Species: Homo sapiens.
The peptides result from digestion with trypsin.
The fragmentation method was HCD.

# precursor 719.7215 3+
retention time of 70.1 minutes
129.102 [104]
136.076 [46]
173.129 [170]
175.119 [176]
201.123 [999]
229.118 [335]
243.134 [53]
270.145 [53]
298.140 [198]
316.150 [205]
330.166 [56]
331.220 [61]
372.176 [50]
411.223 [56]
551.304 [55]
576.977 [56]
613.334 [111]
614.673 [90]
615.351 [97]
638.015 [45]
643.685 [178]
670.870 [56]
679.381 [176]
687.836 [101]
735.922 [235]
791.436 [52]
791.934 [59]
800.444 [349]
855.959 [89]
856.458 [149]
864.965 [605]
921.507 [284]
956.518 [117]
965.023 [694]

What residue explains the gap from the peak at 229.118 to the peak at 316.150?
The difference is 87.032, which corresponds to serine (S), residue mass 87.032.

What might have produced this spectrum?
DLSLEEIQKKLEAAEERR - 99%

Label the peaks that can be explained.
175.119 y1, 331.220 y2, 551.304 y9^2, 615.351 y10^2, 679.381 y11^2, 735.922 y12^2, 800.444 y13^2, 864.965 y14^2, 921.507 y15^2, 614.673 y15^3, 965.023 y16^2, 643.685 y16^3, 229.118 b2, 316.150 b3, 670.870 y11-17^2, 791.436 y13-18^2, 791.934 y13-17^2, 855.959 y14-18^2, 856.458 y14-17^2, 956.518 y16-17^2, 298.140 b3-18, 411.223 b4-18, 201.123 a2, 243.134 internal LE, 330.166 internal SLE, 372.176 internal LEE